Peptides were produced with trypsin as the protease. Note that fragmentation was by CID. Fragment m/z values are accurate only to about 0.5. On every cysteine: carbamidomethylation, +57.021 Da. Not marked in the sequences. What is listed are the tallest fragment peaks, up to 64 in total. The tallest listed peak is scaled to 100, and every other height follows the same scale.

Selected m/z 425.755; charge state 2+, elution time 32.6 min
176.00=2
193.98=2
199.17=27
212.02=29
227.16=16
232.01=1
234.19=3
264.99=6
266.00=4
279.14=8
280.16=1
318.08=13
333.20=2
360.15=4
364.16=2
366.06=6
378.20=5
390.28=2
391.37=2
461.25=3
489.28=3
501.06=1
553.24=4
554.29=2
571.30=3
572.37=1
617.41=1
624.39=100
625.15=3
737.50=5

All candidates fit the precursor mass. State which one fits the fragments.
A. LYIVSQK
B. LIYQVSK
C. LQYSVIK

Which one? B, LIYQVSK.

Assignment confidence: 99%
Peak annotations: 199.17 a2 | 227.16 b2 | 234.19 y2 | 333.20 y3 | 390.28 b3 | 461.25 y4 | 617.41 b5 | 624.39 y5 | 737.50 y6